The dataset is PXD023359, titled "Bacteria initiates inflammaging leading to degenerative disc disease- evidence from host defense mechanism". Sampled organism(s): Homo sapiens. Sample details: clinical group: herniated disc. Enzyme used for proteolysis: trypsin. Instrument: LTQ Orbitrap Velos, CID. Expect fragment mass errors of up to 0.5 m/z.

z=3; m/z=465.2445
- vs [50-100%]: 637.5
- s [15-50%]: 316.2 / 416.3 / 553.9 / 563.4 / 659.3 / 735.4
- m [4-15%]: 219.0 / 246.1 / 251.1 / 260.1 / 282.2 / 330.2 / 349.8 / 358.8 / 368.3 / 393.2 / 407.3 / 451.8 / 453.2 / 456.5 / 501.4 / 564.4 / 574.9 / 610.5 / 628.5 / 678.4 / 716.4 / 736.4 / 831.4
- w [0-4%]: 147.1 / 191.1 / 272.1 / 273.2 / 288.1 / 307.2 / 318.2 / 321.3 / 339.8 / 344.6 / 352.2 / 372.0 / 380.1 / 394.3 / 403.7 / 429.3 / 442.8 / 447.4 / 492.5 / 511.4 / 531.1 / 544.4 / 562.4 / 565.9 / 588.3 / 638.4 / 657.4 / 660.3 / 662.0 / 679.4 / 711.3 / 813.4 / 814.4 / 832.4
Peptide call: C[+71.0371]LKDGAGDVAFVK
Est. probability: 90%
Alternatives: none in contention
PTMs: propionamide on C1
Chemical formula: C61H100N16O19S
Matched intensity: 53%
Backbone bonds with an ion: 8 of 12
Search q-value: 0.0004
Measured neutral mass: 1392.712 Da
Order not shown by the fragments: K3-G5, V9-A10, V12-K13
Fragment annotation: b3 or b8^2+ = 416.3, y5 = 563.4, y11^2+ = 553.9, y7 = 735.4, b6 = 659.3, b8 = 831.4, y3 = 393.2, b6^2+ = 330.2, y6 = 678.4, b7-H2O^2+ = 349.8, y2 = 246.1, y7^2+ = 368.3, y7 isotope = 736.4, b11^2+ = 574.9, b7 = 716.4, b10^2+ = 501.4, y12^2+ = 610.5, y5 isotope = 564.4, b7^2+ = 358.8, b6 isotope = 660.3, b5 = 588.3, b2 = 288.1, b8 isotope = 832.4, y6 isotope = 679.4, b8-H2O = 813.4, y3 isotope = 394.3, y8^2+ = 403.7, y6^2+ = 339.8